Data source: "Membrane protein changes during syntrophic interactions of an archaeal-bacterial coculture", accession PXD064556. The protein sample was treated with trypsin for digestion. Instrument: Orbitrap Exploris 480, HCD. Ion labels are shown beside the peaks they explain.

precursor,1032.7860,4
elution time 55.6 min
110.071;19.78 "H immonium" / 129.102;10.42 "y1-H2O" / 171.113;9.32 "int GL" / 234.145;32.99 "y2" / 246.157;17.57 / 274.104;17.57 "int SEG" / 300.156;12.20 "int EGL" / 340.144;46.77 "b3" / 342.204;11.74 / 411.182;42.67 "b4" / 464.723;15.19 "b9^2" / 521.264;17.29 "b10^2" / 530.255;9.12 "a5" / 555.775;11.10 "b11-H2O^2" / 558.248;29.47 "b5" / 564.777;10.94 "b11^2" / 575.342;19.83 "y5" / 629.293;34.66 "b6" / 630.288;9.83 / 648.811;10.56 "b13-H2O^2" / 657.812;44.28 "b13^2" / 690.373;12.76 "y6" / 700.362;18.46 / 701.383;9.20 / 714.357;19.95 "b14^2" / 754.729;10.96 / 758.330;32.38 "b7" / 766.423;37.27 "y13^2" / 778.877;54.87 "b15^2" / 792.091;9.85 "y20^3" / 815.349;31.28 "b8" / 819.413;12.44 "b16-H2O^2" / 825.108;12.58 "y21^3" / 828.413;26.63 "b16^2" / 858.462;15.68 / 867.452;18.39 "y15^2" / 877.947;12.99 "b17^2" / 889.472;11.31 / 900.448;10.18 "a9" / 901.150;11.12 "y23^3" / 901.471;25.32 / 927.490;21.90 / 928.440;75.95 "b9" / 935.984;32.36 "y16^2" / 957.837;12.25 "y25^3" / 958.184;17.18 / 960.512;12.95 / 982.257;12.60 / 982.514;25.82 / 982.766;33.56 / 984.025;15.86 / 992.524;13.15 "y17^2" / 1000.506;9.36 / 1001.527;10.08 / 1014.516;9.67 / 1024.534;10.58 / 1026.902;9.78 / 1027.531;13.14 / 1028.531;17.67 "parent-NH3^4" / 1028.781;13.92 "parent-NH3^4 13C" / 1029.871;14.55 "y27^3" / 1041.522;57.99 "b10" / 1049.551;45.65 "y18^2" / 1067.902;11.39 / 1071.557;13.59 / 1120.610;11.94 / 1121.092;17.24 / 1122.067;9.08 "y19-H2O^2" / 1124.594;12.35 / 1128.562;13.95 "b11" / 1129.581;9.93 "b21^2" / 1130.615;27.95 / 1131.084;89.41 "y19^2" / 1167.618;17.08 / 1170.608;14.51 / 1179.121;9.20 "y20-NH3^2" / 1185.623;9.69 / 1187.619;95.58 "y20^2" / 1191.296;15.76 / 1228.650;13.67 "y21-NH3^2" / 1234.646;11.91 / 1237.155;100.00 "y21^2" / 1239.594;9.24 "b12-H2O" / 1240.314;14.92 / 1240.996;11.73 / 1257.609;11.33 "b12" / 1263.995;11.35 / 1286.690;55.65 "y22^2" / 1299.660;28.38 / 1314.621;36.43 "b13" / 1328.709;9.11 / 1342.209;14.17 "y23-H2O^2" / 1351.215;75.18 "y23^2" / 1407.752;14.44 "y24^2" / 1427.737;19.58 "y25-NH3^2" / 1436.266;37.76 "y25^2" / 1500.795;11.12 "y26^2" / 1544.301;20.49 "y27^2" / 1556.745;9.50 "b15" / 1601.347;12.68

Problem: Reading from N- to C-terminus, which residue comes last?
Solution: Residue: lysine (K).

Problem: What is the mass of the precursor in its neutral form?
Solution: With 1.00728 as the proton mass, (m/z − 1.00728) × 4 = 4127.115 Da.

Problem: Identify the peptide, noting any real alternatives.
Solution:
#1 MAHAFAEGLLSEGIEVVIYNLHSDERSEIVKDILDSK [0.99]
Likely co-fragmented peptide: LIDVSSIEKIFQIDDHIVAATSGLVADAR/3 at m/z 1032.90, with y2 at 246.157; b3 at 342.204; y9 at 889.472; y10 at 960.512; y12 at 1130.615